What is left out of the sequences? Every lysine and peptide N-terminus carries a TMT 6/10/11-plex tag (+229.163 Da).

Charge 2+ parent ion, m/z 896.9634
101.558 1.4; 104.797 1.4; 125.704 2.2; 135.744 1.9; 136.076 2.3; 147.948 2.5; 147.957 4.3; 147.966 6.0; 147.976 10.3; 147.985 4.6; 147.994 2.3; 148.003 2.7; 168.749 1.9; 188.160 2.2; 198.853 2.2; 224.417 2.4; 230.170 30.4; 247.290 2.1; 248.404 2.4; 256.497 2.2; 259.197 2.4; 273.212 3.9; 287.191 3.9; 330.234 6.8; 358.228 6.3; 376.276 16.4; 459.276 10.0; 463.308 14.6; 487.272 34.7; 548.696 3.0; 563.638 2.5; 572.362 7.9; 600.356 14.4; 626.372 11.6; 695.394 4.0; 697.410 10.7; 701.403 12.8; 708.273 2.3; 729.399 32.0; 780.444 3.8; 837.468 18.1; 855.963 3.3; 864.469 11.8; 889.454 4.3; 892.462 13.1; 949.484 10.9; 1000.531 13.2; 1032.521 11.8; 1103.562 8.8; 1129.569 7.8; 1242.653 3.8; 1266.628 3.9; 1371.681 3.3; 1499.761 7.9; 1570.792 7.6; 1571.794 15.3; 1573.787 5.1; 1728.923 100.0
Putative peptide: GAEIEYGM(ox)AYSK, probability 0.99
Modifications: oxidation on M8
Bond coverage: 11 of 11
Measured neutral mass: 1791.912 Da
Order not fixed by the main ion series: none
Marked peaks:
487.272,b3+
729.399,b5+
230.170,tag ion
837.468,y6-CH4SO+
376.276,y1+
463.308,y2+
600.356,b4+
1000.531,y7-CH4SO+
892.462,b6+
701.403,a5+
864.469,a6+
1032.521,b8-CH4SO+
626.372,y3+
949.484,b7+
697.410,y4+
459.276,a3+
1103.562,b9-CH4SO+
572.362,a4+
1129.569,y8-CH4SO+
330.234,a2+
358.228,b2+
287.191,b1+
1266.628,b10-CH4SO+
780.444,y5-CH4SO+
1242.653,y9-CH4SO+
259.197,a1+
136.076,Imm-Y

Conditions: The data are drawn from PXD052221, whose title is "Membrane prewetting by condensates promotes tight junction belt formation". The material is from Canis lupus familiaris. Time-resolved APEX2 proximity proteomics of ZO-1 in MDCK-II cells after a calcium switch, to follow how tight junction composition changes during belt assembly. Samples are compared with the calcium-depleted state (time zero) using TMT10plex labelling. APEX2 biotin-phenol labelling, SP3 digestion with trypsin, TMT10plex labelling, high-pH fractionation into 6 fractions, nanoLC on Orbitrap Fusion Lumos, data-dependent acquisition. Sample conditions: strain: MDCK-II. Digest: trypsin. MS instrument: Orbitrap Fusion Lumos.